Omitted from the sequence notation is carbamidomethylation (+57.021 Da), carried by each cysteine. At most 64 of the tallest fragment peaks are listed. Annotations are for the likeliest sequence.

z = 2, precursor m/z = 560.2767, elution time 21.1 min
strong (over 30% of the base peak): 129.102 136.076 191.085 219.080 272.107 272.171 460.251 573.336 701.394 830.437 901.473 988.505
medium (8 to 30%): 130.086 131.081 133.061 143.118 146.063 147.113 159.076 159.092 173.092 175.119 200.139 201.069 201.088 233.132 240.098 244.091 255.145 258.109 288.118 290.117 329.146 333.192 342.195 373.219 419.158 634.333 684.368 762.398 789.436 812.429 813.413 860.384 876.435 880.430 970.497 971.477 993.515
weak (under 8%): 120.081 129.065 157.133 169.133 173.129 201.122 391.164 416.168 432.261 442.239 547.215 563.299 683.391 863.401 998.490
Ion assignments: 460.251 [y4] | 701.394 [y6] | 573.336 [y5] | 901.473 [y8] | 988.505 [y9] | 830.437 [y7] | 272.107 [b3-H2O] | 191.085 [a2] | 219.080 [b2] | 272.171 [y2] | 201.069 [b2-H2O] | 175.119 [y1] | 373.219 [y3] | 201.088 [internal-AE] | 290.117 [b3] | 684.368 [y6-NH3] | 159.076 [internal-SA] | 173.092 [internal-AE-CO] | 255.145 [y2-NH3] | 288.118 [internal-SAE] | 419.158 [b4] | 329.146 [internal-AEQ] | 131.081 [internal-SA-CO] | 342.195 [y6-H2O++] | 258.109 [internal-EQ] | 970.497 [y9-H2O] | 812.429 [y7-H2O] | 240.098 [internal-EQ-H2O] | 971.477 [y9-NH3] | 813.413 [y7-NH3] | 442.239 [y4-H2O] | 201.122 [internal-IS] | 173.129 [internal-IS-CO] | 391.164 [a4] | 547.215 [b5]
Possible identities:
* MSAEQISTPR	0.99
Mods: none
Chemical formula: C45H78N14O17S
Precursor mass error: -0.1 ppm
Matched intensity: 71%
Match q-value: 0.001
Neutral mass: 1118.539 Da
Order not fixed by the main ion series: none

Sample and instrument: Digestion enzyme: trypsin. Mass spectrometer: Q Exactive HF. Fragmentation method: HCD.